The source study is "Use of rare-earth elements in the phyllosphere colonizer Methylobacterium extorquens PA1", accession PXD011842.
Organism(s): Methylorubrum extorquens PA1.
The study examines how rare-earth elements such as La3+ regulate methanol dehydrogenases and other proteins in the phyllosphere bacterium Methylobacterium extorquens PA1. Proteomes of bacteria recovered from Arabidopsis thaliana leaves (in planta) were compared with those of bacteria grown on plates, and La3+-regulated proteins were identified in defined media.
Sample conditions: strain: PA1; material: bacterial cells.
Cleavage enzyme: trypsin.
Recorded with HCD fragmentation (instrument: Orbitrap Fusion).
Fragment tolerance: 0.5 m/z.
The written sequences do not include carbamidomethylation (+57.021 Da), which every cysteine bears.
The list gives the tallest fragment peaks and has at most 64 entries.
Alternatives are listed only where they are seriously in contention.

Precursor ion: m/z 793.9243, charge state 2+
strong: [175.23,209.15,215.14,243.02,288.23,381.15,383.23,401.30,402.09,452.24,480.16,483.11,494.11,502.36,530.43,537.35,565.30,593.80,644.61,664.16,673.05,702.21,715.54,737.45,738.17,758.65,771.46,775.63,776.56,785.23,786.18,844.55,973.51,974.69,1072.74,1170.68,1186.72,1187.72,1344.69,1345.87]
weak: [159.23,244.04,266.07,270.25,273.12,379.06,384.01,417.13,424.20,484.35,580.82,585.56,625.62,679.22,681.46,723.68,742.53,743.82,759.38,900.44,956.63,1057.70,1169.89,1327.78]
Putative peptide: LEGTNVEEGKEIIR (confidence 99%)
Mods: none
Precursor error: +1.8 ppm
Bond coverage: 11 of 13
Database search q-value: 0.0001
Source protein: Succinate--CoA ligase [ADP-forming] subunit beta (sucC, A0A1S1P7B2)
Residues: 359-372
Organism: Methylorubrum extorquens
Order not shown by the fragments: G9-K10, E11-I12
What each peak is: 175.23 [y1], 288.23 [y2], 530.43 [y4], 715.54 [y6], 844.55 [y7], 973.51 [y8], 1072.74 [y9], 1186.72 [y10], 644.61 [y11++], 1344.69 [y12], 673.05 [y12++], 737.45 [y13++], 1057.70 [b10], 270.25 [y2-H2O], 956.63 [y8-NH3], 1327.78 [y12-NH3], 383.23 [b4-H2O], 215.14 [a2], 401.30 [b4 or y3], 593.80 [y10++ or b11++], 785.23 [parent-H2O++], 974.69 [y8 isotope], 1187.72 [y10 isotope], 1345.87 [y12 isotope]